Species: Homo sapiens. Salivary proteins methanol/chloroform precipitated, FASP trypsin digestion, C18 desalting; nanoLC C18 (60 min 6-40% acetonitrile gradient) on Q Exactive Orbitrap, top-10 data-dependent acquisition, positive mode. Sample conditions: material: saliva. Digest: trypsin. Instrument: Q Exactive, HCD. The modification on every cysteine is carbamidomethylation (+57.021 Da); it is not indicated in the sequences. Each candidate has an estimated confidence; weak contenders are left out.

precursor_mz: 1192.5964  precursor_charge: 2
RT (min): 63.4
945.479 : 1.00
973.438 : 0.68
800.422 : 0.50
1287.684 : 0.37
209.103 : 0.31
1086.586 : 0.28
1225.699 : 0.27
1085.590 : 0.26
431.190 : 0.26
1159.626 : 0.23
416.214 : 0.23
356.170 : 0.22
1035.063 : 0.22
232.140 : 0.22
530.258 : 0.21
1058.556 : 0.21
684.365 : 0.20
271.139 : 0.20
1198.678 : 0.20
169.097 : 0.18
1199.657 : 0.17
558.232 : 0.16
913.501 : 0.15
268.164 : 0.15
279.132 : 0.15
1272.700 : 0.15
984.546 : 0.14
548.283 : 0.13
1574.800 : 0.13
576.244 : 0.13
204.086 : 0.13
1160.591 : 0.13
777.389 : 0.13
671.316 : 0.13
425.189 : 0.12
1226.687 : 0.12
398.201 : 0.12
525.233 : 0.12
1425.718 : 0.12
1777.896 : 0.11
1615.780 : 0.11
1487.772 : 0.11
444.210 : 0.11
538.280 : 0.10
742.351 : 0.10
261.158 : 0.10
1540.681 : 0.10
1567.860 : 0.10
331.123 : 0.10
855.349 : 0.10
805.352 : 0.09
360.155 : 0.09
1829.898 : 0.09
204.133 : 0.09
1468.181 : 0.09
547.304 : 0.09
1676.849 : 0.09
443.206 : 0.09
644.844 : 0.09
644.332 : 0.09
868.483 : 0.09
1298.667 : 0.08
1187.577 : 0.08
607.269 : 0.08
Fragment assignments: 209.103 b2, 356.170 b3, 425.189 b4-H2O, 443.206 b4, 538.280 b5-H2O, 547.304 y5, 684.365 y6, 868.483 y8, 1225.699 y11
Interpretation: AHFSISNSAEDPFIAIHAESKL, 90%
Mods: none
Chemical formula: C107H162N28O34
Calculated monoisotopic mass: 2383.1808 Da
Mass error: -1.1 ppm
Explained intensity: 13%
Bond coverage: 7 of 21
Precursor neutral mass: 2383.178 Da